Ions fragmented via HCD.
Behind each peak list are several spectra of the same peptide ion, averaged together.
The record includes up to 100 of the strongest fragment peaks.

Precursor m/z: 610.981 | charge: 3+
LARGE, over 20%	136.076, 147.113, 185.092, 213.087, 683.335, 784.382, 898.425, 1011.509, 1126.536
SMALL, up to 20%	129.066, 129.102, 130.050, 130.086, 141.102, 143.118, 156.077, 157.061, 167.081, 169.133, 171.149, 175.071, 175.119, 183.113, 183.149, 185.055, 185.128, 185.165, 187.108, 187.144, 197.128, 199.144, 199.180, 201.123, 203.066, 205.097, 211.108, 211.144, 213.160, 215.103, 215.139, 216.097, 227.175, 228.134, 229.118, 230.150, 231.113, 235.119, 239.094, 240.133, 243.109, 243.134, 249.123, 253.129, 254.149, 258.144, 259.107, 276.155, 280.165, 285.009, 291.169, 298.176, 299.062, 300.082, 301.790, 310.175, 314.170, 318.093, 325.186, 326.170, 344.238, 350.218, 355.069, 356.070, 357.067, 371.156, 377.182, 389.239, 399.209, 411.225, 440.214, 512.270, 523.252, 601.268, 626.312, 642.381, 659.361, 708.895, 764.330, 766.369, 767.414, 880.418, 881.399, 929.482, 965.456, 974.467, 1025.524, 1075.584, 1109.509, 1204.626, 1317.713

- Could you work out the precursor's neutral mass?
  1829.921 Da, the result of (m/z minus 1.00728) times 3.

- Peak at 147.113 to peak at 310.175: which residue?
  Gap 163.062: tyrosine (Y), residue mass 163.063.

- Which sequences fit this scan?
  TVFIFPDLNTGNTTYK
Certainty: 0.99

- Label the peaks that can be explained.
  y1-H2O at 129.102, y1-NH3 at 130.086, Y immonium at 136.076, y1 at 147.113, b2-H2O at 183.113, b2 at 201.123, y2 at 310.175, internal PDL at 326.170, y3 at 411.225, internal PDLN at 440.214, y4 at 512.270, y5 at 626.312, y6 at 683.335, y7-H2O at 766.369, y7 at 784.382, y8-H2O at 880.418, y8-NH3 at 881.399, y8 at 898.425, y9 at 1011.509, y10-NH3 at 1109.509, y10 at 1126.536